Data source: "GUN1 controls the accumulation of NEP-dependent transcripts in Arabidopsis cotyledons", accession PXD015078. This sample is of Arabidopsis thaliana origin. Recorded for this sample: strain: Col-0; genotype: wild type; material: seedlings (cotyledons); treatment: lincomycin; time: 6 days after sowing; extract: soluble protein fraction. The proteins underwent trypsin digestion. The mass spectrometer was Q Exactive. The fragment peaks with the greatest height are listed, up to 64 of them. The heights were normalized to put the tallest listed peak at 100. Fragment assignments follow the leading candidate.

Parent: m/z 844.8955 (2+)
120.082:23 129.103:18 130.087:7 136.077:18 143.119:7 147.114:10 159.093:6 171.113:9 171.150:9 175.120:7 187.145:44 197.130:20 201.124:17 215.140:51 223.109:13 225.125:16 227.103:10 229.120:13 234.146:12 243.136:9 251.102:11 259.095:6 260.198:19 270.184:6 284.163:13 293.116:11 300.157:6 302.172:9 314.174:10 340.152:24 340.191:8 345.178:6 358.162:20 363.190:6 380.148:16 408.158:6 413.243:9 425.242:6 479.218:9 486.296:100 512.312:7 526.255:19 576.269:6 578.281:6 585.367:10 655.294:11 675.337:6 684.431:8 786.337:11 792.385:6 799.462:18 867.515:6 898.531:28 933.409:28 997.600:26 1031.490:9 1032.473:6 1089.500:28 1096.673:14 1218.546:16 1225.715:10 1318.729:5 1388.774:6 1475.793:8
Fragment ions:
F immonium: 120.082
y1-H2O: 129.103
y1-NH3: 130.087
Y immonium: 136.077
y1: 147.114
a2: 215.140
b2-H2O: 225.125
y2: 234.146
b2: 243.136
LEG internal: 300.157
b3-H2O: 340.152
y3-H2O: 345.178
b3: 358.162
y3: 363.190
YES internal: 380.148
y4: 526.255
y5: 655.294
y6: 786.337
y7: 933.409
y8: 1032.473
y9: 1089.500
y10: 1218.546
Top hit: ELDLEGVFMEYESK (99%)
Modifications: none
Bond coverage: 12 of 13
Neutral mass: 1687.776 Da